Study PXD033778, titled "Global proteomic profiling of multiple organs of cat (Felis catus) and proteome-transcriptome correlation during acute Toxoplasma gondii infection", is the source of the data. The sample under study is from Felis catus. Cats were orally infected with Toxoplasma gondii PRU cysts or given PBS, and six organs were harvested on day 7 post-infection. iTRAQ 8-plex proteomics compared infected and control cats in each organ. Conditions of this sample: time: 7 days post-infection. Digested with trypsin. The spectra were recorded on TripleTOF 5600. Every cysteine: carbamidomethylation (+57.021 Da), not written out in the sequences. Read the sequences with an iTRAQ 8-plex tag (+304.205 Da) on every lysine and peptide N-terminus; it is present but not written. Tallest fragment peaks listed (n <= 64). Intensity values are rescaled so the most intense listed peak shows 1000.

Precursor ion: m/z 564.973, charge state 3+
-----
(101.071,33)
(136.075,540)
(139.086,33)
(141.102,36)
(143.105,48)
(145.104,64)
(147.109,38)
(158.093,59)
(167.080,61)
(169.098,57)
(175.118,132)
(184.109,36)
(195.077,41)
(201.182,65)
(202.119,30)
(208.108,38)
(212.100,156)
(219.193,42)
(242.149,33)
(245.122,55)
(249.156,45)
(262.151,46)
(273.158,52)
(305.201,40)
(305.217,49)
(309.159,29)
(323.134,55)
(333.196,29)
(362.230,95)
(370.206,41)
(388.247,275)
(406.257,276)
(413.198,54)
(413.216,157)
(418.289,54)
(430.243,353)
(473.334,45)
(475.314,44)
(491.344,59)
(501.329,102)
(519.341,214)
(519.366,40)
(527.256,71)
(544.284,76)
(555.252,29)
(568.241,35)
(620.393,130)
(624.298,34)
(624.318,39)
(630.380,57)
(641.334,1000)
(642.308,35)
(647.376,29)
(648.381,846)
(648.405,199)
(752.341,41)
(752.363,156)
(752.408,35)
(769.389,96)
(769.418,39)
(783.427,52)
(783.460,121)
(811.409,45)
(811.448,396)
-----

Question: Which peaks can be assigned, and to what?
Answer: 175.12 (y(1)) | 262.15 (y(2)) | 430.24 (y(4)) | 544.28 (y(5)) | 641.33 (y(6)) | 769.39 (y(7)) | 406.26 (b(1)) | 519.34 (b(2)) | 648.38 (b(3)) | 811.45 (b(4)) | 158.09 (y(1)-NH3) | 245.12 (y(2)-NH3) | 413.22 (y(4)-NH3) | 527.26 (y(5)-NH3) | 624.32 (y(6)-NH3) | 752.36 (y(7)-NH3) | 501.33 (b(2)-H2O) | 630.38 (b(3)-H2O) | 491.34 (a(2)) | 620.39 (a(3)) | 141.10 (PA-CO internal) | 169.10 (PA internal) | 184.11 (PN-CO internal) | 212.10 (PN internal) | 242.15 (LQ internal) | 101.07 (Q immonium) | 136.08 (Y immonium)

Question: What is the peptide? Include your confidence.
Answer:
1. TIEYLQPNPASR | 0.99

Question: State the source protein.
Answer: BAR domain-containing protein (SH3GL2, A0ABI7Y6G9), residues 54 to 65 (shared; other genes: 1).